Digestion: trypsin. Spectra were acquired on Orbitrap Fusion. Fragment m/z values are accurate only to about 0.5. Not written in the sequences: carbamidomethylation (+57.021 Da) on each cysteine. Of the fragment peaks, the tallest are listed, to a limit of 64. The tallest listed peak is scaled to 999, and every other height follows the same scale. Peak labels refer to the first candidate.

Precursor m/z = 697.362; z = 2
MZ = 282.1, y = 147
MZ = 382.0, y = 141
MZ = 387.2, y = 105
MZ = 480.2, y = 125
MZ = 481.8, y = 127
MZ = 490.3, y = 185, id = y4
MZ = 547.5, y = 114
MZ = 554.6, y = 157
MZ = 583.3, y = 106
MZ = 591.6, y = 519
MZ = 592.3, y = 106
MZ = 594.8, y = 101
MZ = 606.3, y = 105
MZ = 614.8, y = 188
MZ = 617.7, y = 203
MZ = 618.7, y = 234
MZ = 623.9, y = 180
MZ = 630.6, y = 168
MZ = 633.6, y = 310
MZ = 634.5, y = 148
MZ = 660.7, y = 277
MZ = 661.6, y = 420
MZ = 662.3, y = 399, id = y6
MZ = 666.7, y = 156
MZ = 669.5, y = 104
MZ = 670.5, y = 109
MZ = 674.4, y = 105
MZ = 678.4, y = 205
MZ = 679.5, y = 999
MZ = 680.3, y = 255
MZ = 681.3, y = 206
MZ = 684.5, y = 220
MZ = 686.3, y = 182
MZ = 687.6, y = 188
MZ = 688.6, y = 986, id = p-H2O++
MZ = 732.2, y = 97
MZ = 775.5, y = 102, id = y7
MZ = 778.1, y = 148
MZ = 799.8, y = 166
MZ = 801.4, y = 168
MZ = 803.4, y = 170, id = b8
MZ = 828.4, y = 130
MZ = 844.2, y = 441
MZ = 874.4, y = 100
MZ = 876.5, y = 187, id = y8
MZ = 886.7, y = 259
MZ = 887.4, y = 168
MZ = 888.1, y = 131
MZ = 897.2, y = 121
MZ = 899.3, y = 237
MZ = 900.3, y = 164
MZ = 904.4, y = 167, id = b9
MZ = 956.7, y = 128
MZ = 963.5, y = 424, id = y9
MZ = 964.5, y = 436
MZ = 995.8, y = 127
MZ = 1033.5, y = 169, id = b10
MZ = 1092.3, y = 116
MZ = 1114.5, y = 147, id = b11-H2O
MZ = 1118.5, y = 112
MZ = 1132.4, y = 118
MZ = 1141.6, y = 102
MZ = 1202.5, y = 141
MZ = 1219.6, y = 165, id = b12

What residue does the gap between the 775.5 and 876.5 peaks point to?
A difference of 101.0 is observed; it matches threonine (T), residue mass 101.0.

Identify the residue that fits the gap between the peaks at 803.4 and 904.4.
The gap equals 101.0 and corresponds to threonine (T), which has a residue mass of 101.0.

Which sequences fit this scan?
1. DTTISTLATEVSR [almost certain]

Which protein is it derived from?
MPN domain-containing protein (KP509_38G024500, A0A8T2Q3W3), residues 189 to 201.

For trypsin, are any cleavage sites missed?
Missed cleavages: none.

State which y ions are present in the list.
y4, y6, y7, y8 and y9.